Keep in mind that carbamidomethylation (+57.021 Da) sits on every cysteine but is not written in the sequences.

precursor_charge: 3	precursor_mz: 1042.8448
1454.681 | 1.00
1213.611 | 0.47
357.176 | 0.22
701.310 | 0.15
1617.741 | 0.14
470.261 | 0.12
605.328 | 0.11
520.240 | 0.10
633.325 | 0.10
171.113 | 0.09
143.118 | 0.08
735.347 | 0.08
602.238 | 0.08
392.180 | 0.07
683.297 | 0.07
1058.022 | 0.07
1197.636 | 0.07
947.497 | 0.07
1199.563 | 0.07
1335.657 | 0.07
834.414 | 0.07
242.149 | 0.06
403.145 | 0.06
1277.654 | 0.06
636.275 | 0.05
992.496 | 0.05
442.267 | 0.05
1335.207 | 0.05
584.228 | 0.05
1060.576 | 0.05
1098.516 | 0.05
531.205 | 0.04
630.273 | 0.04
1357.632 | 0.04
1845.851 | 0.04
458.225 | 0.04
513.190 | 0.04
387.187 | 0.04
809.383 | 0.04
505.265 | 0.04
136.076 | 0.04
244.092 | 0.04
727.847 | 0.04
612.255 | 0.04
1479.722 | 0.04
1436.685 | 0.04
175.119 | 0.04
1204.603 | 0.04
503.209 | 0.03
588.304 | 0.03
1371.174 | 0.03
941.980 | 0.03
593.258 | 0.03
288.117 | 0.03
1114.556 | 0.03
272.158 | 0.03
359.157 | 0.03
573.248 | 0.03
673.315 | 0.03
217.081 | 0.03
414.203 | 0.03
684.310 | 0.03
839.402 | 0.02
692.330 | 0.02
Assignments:
mz,ion
175.12,y1+ +R
636.28,y5+
735.35,y6+ +V
834.41,y7+ +V
947.50,y8+ +L
1060.58,y9+ +L
1197.64,y10+ +H
941.98,y17++
992.50,y18++ +T
1058.02,y19++ +M
1114.56,y20++ +L
1213.61,y22++ +PT
1277.65,y24++ +GA
171.11,b2+ +AV
272.16,b3+ +T
387.19,b4+ +D
458.23,b5+ +A
573.25,b6+ +D
630.27,b7+ +G
701.31,b8+ +A
1204.60,y22-H2O++
612.26,b7-H2O+
683.30,b8-H2O+
143.12,a2+
673.32,a8+
244.09,int ADG
288.12,int TDA
403.15,int TDAD
Likeliest peptide: AVTDADGAPTLMTGTGQDQVHLLVVCTAER (99%)
PTMs: only the fixed ones
Molecular formula: C130H216N38O47S2
Error: +0.1 ppm
Intensity explained: 39%
Backbone bonds with an ion: 18 of 29

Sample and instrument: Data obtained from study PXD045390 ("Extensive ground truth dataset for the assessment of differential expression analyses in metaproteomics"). The protease here was trypsin. Run on Orbitrap Exploris 480, fragmented with HCD.